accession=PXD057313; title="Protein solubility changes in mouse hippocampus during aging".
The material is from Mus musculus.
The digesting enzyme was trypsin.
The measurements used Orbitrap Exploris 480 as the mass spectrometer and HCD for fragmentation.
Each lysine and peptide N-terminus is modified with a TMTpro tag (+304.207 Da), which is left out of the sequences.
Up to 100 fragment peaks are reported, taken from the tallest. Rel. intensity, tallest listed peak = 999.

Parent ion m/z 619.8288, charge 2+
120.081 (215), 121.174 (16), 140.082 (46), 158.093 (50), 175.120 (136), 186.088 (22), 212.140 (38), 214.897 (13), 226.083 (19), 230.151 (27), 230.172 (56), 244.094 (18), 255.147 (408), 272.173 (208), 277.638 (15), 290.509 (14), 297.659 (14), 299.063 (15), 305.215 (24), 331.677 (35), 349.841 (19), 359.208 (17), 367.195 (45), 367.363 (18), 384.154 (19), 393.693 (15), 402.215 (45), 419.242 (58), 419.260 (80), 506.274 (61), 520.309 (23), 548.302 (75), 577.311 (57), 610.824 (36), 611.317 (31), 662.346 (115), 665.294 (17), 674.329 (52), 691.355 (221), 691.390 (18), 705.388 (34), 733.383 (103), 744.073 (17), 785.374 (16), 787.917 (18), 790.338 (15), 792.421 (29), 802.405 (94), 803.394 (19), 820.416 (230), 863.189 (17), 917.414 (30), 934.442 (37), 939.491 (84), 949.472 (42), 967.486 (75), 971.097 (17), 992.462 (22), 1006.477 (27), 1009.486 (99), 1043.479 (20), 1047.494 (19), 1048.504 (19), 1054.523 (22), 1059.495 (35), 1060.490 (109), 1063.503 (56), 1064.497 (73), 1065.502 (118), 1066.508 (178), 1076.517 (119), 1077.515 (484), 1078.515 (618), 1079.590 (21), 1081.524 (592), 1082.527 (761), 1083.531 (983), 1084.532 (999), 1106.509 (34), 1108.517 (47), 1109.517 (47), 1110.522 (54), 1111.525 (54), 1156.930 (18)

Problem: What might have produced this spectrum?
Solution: NENASFPR
Reliability: 99%
Also possible: -

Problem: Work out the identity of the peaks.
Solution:
F immonium 120.081
y1-NH3 158.093
y1 175.120
y2-NH3 255.147
y2 272.173
tag ion 305.215
y3-NH3 402.215
y3 419.242
b1 419.260
y4 506.274
a2 520.309
b2 548.302
y5 577.311
p-H2O++ 610.824
p-NH3++ 611.317
b3 662.346
y6-NH3 674.329
y6 691.355
a4 705.388
b4 733.383
a5 792.421
b5-H2O 802.405
b5-NH3 803.394
b5 820.416
a6 939.491
b6-H2O 949.472
b6 967.486

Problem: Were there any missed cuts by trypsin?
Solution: The peptide contains none.